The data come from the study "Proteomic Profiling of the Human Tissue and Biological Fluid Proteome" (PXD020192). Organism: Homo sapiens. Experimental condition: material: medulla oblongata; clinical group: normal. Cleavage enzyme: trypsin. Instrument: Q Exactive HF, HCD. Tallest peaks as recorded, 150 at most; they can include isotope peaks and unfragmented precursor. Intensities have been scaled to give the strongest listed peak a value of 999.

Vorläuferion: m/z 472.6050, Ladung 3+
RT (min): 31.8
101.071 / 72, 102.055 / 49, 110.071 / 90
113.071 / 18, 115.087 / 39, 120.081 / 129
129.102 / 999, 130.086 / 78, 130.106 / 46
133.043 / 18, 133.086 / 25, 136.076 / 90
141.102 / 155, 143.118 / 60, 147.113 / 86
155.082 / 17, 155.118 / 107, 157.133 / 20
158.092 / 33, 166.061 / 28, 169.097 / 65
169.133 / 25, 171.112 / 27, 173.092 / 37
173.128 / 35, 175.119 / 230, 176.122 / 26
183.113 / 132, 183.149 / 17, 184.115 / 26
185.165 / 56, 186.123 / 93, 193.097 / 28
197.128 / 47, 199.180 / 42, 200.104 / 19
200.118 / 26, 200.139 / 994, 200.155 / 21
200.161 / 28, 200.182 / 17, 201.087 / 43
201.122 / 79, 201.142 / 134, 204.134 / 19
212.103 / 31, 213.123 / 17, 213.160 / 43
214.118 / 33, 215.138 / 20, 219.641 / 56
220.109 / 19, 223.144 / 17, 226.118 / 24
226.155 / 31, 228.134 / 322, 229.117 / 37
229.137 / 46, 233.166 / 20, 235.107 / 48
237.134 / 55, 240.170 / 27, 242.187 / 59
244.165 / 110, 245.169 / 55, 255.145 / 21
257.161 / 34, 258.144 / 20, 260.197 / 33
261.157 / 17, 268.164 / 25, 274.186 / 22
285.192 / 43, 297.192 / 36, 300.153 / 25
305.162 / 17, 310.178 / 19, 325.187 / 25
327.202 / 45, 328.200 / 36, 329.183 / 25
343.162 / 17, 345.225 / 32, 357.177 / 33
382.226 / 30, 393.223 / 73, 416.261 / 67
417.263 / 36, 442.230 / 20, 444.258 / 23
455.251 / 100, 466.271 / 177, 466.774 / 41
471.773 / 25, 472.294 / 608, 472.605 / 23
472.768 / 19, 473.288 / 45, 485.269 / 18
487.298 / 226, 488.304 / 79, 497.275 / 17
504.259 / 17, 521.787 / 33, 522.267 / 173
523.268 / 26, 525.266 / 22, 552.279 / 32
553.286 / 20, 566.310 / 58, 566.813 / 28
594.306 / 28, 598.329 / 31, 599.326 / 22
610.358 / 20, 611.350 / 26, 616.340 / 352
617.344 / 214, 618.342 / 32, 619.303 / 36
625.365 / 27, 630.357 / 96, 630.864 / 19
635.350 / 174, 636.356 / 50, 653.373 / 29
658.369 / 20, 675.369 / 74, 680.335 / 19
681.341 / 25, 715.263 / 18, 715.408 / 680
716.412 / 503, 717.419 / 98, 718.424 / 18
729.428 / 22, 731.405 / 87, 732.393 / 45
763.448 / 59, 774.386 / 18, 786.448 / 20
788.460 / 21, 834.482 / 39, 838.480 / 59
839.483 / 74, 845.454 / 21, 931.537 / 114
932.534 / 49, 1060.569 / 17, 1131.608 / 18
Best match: [Carbamidomethyl]-VKAEPAKIEAFR
Probability correct: 80%
Lower-ranked matches: none in contention
Neutral mass: 1414.793 Da
Fragment annotation: {"102.055": "immonium E", "120.081": "immonium F", "129.102": "a1", "130.106": "a1 13C", "158.092": "y1-17", "175.119": "y1", "176.122": "y1 13C", "268.164": "b2-17", "285.192": "b2", "297.192": "internal-PAK", "305.162": "y2-17", "329.183": "internal-KAE", "382.226": "y6^2", "393.223": "y3", "466.271": "y8^2", "466.774": "y8^2 13C", "472.605": "prec^3", "485.269": "b4", "504.259": "y4-18", "521.787": "y9-18^2", "522.267": "y4", "523.268": "y4 13C", "566.310": "y10^2", "566.813": "y10^2 13C", "610.358": "internal-PAKIEA", "630.357": "y11^2", "630.864": "y11^2 13C", "635.350": "y5", "636.356": "y5 13C", "763.448": "y6", "834.482": "y7", "931.537": "y8", "932.534": "y8 13C", "1060.569": "y9", "1131.608": "y10"}